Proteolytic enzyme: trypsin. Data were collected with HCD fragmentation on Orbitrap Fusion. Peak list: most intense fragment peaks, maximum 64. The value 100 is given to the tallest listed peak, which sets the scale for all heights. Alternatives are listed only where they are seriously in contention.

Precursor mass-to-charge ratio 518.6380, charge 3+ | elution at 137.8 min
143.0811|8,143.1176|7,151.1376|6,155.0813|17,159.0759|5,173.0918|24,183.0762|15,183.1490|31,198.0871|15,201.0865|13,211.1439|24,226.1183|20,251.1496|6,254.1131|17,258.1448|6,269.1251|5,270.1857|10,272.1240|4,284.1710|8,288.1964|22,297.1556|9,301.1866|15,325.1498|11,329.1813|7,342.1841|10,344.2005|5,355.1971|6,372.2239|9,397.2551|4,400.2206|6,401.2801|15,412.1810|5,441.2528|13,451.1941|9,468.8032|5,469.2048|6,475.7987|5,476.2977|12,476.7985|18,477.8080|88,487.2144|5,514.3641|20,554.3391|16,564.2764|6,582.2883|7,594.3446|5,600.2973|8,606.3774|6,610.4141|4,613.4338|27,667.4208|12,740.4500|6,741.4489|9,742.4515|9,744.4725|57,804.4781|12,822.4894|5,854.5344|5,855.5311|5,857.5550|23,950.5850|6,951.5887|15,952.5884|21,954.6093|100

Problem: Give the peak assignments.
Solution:
| m/z | ion |
|---|---|
| 151.1376 | y1 +K[Label:2H(4)] |
| 288.1964 | y2 +H |
| 401.2801 | y3 +I |
| 514.3641 | y4 +I |
| 613.4338 | y5 +V |
| 744.4725 | y6 +M |
| 857.5550 | y7 +L |
| 954.6093 | y8 +P |
| 477.8080 | y8^2 |
| 606.3774 | y11^2 +SGL |
| 201.0865 | b2 +EA |
| 272.1240 | b3 +A |
| 487.2144 | b6 +ASG |
| 600.2973 | b7 +L |
| 270.1857 | y2-H2O |
| 183.0762 | b2-H2O |
| 254.1131 | b3-H2O |
| 325.1498 | b4-H2O |
| 412.1810 | b5-H2O |
| 469.2048 | b6-H2O |
| 582.2883 | b7-H2O |
| 173.0918 | a2 |
| 143.0811 | int(AA) |
| 159.0759 | int(AS) |
| 183.1490 | int(LP-CO) |
| 211.1439 | int(LP) |
| 251.1496 | int(IH) |
| 258.1448 | int(SGL) |
| 329.1813 | int(ASGL) |
| 342.1841 | int(PLM) |
| 344.2005 | int(LMV) |
| 355.1971 | int(SGLP) |
| 441.2528 | int(PLMV) |
| 554.3391 | int(PLMVI) |
| 667.4208 | int(PLMVII) |

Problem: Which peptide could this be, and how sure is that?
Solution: EAAASGLPLMVIIHK[Label:2H(4)] (confidence 99%)